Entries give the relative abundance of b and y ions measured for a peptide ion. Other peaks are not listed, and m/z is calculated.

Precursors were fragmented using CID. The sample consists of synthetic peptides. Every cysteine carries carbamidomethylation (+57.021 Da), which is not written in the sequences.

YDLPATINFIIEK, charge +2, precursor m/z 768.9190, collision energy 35
[
[276.155] 2 "y(2)"
[279.098] 7 "b(2)"
[382.221] 1 "y(6)²⁺"
[389.239] 6 "y(3)"
[392.182] 12 "b(3)"
[438.763] 1 "y(7)²⁺"
[489.234] 2 "b(4)"
[489.287] 2 "y(8)²⁺"
[502.324] 4 "y(4)"
[524.805] 1 "y(9)²⁺"
[560.271] 4 "b(5)"
[573.332] 93 "y(10)²⁺"
[629.874] 60 "y(11)²⁺"
[649.392] 4 "y(5)"
[661.319] 4 "b(6)"
[687.387] 1 "y(12)²⁺"
[763.435] 1 "y(6)"
[774.403] 1 "b(7)"
[876.519] 14 "y(7)"
[888.446] 1 "b(8)"
[977.567] 17 "y(8)"
[1035.515] 2 "b(9)"
[1048.604] 12 "y(9)"
[1145.656] 100 "y(10)"
[1148.599] 4 "b(10)"
[1258.741] 4 "y(11)"
[1261.683] 3 "b(11)"
[1373.767] 1 "y(12)"
[1390.725] 2 "b(12)"
]

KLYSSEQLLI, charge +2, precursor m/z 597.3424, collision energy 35
[
[242.186] 3 "b(2)"
[245.186] 15 "y(2)"
[290.160] 1 "b(5)²⁺"
[358.270] 3 "y(3)"
[405.250] 8 "b(3)"
[418.711] 2 "b(7)²⁺"
[475.253] 44 "b(8)²⁺"
[486.329] 4 "y(4)"
[492.282] 5 "b(4)"
[531.795] 100 "b(9)²⁺"
[579.314] 15 "b(5)"
[615.371] 1 "y(5)"
[702.403] 1 "y(6)"
[708.356] 8 "b(6)"
[789.435] 5 "y(7)"
[836.415] 10 "b(7)"
[949.499] 61 "b(8)"
[952.499] 3 "y(8)"
[1062.583] 25 "b(9)"
[1065.583] 1 "y(9)"
]

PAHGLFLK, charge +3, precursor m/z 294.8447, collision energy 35
[
[147.113] 22 "y(1)"
[153.582] 16 "b(3)²⁺"
[169.097] 1 "b(2)"
[182.092] 7 "b(4)²⁺"
[204.136] 14 "y(3)²⁺"
[238.634] 21 "b(5)²⁺"
[260.197] 23 "y(2)"
[289.189] 15 "y(5)²⁺"
[306.156] 9 "b(3)"
[312.169] 15 "b(6)²⁺"
[357.719] 5 "y(6)²⁺"
[363.178] 18 "b(4)"
[368.711] 8 "b(7)²⁺"
[393.237] 52 "y(7)²⁺"
[407.265] 100 "y(3)"
[476.262] 13 "b(5)"
[520.349] 4 "y(4)"
[577.371] 3 "y(5)"
[623.330] 4 "b(6)"
]

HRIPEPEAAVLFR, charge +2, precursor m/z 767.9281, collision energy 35
[
[294.167] 33 "b(2)"
[322.187] 3 "y(2)"
[365.703] 2 "b(6)²⁺"
[403.232] 1 "y(7)²⁺"
[407.251] 11 "b(3)"
[430.225] 3 "b(7)²⁺"
[435.271] 3 "y(3)"
[451.758] 2 "y(8)²⁺"
[465.743] 11 "b(8)²⁺"
[501.262] 24 "b(9)²⁺"
[504.304] 2 "b(4)"
[516.280] 1 "y(9)²⁺"
[534.340] 3 "y(4)"
[550.796] 14 "b(10)²⁺"
[605.377] 14 "y(5)"
[607.338] 10 "b(11)²⁺"
[621.348] 1 "y(11)²⁺"
[633.347] 62 "b(5)"
[676.414] 40 "y(6)"
[680.872] 4 "b(12)²⁺"
[699.399] 20 "y(12)²⁺"
[730.399] 2 "b(6)"
[805.457] 1 "y(7)"
[859.442] 25 "b(7)"
[902.509] 96 "y(8)"
[930.479] 4 "b(8)"
[1001.516] 10 "b(9)"
[1031.552] 5 "y(9)"
[1100.585] 14 "b(10)"
[1128.605] 100 "y(10)"
[1213.669] 10 "b(11)"
[1241.689] 56 "y(11)"
[1360.737] 14 "b(12)"
[1397.790] 1 "y(12)"
]

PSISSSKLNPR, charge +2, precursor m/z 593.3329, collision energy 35
[
[175.119] 2 "y(1)"
[185.092] 8 "b(2)"
[272.172] 22 "y(2)"
[298.176] 8 "b(3)"
[314.200] 1 "y(5)²⁺"
[344.187] 1 "b(7)²⁺"
[357.716] 5 "y(6)²⁺"
[385.208] 8 "b(4)"
[386.215] 26 "y(3)"
[401.233] 8 "y(7)²⁺"
[444.749] 19 "y(8)²⁺"
[457.751] 1 "b(9)²⁺"
[472.240] 3 "b(5)"
[499.299] 48 "y(4)"
[501.291] 71 "y(9)²⁺"
[506.277] 3 "b(10)²⁺"
[544.807] 75 "y(10)²⁺"
[559.272] 4 "b(6)"
[627.394] 26 "y(5)"
[687.367] 14 "b(7)"
[714.426] 44 "y(6)"
[800.451] 13 "b(8)"
[801.458] 62 "y(7)"
[888.490] 100 "y(8)"
[914.494] 21 "b(9)"
[1001.574] 17 "y(9)"
[1011.547] 2 "b(10)"
[1088.606] 10 "y(10)"
]

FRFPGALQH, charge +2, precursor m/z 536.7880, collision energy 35
[
[156.077] 17 "y(1)"
[263.143] 1 "y(5)²⁺"
[284.135] 4 "y(2)"
[303.163] 1 "b(5)²⁺"
[304.177] 8 "b(2)"
[338.682] 1 "b(6)²⁺"
[395.224] 8 "b(7)²⁺"
[397.219] 6 "y(3)"
[451.245] 11 "b(3)"
[459.253] 6 "b(8)²⁺"
[463.254] 2 "y(8)²⁺"
[468.257] 3 "y(4)"
[525.278] 5 "y(5)"
[548.298] 1 "b(4)"
[605.319] 3 "b(5)"
[622.331] 13 "y(6)"
[676.357] 15 "b(6)"
[769.399] 10 "y(7)"
[789.441] 32 "b(7)"
[917.499] 100 "b(8)"
[925.500] 1 "y(8)"
]